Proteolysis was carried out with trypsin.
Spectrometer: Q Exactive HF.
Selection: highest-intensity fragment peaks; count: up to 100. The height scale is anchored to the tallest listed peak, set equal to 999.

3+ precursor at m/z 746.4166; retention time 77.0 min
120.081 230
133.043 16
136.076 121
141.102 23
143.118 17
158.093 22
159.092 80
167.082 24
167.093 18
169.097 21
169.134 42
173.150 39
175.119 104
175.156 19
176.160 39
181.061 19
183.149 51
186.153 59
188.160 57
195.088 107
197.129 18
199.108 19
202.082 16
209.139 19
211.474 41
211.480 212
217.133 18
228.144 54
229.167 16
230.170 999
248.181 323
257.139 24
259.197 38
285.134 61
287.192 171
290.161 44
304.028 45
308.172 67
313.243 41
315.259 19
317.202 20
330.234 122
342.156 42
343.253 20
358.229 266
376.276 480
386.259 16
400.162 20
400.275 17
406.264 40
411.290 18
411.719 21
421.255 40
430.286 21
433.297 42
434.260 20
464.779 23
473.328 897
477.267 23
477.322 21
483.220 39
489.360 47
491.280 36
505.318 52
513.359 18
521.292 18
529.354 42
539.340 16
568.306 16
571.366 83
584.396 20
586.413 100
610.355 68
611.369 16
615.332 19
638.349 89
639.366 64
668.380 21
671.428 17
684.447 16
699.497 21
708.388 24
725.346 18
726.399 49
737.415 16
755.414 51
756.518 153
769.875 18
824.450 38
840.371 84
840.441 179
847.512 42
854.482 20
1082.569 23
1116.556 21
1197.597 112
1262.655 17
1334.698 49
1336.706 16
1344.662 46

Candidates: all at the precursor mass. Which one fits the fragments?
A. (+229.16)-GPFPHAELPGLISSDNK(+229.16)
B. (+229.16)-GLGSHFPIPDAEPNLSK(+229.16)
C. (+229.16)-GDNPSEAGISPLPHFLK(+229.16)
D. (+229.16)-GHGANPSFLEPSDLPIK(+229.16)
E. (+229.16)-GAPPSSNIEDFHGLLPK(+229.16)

Option E. The matched b and y ions number 2 for A, 3 for B, 3 for C, 7 for D and 14 for E.

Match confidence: 99%
Marked peaks:
376.28  y(1)
473.33  y(2)
586.41  y(3)
699.50  y(4)
756.52  y(5)
287.19  b(1)
358.23  b(2)
639.37  b(5)
726.40  b(6)
840.44  b(7)
1082.57  b(9)
1197.60  b(10)
1344.66  b(11)
769.88  b(13)++
708.39  b(6)-H2O
259.20  a(1)
330.23  a(2)
611.37  a(5)
141.10  internal AP-CO
167.09  internal HG-CO
169.10  internal AP
195.09  internal HG
202.08  internal SN
257.14  internal FH-CO
285.13  internal FH
308.17  internal HGL
342.16  internal FHG
400.16  internal DFH
421.26  internal HGLL
483.22  internal PPSSN
120.08  Imm-F
230.17  cleaved tag